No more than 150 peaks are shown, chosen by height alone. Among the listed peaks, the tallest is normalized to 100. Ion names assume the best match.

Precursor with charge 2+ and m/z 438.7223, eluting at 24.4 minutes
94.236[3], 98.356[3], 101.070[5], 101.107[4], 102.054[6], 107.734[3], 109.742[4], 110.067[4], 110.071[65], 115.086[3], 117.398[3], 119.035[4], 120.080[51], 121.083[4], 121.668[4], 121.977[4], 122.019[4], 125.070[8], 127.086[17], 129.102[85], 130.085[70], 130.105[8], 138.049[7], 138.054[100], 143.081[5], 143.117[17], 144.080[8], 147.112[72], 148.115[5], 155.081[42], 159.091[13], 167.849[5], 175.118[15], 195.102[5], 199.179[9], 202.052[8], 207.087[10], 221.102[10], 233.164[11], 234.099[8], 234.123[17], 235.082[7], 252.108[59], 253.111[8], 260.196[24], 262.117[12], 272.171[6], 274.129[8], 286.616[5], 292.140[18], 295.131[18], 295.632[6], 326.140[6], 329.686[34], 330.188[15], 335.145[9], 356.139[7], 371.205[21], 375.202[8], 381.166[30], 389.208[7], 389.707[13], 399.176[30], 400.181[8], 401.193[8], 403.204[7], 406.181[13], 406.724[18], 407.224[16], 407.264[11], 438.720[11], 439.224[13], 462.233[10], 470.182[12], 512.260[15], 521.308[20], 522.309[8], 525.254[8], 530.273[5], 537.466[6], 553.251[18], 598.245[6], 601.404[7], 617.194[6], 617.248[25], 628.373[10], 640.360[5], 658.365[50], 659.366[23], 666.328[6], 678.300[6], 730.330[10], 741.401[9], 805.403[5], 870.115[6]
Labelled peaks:
y1: 147.112
y2: 260.196
y3: 407.264
y4: 521.308
y5: 658.365
y5(2+): 329.686
y6: 805.403
y6(2+): 403.204
b3: 356.139
b4: 470.182
b5: 617.248
b6: 730.330
y1-H2O: 129.102
y1-NH3: 130.085
y6-CH4SO: 741.401
y6-CH4SO(2+): 371.205
b2-CH4SO: 155.081
b3-CH4SO: 292.140
b4-CH4SO: 406.181
b5-CH4SO: 553.251
precursor-CH4SO(2+): 406.724
precursor(2+): 438.720
internal-NFL: 375.202
internal-HNF: 399.176
internal-HNFL: 512.260
Imm-K: 101.107
Imm-H: 110.071
Imm-F: 120.080
Imm-F isotope: 121.083
y1-H2O isotope: 130.105
y1 isotope: 148.115
y5(2+) isotope: 330.188
internal-HNF isotope: 400.181
precursor-CH4SO(2+) isotope: 407.224
y4 isotope: 522.309
y5 isotope: 659.366
Likeliest peptide: AM(ox)HNFLK (firm)
Formula: C39H61N11O10S | Calculated mass: 875.4324 Da | Bond coverage: 6 of 6 | Species: Flavobacterium johnsoniae

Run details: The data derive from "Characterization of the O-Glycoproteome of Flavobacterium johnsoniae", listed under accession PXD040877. The sample is from Flavobacterium johnsoniae UW101. Experimental condition: strain: UW101; extract: SDS-PAGE gel bands, trypsin digest. Enzyme: trypsin. Mass spectrometer: Orbitrap Fusion Lumos.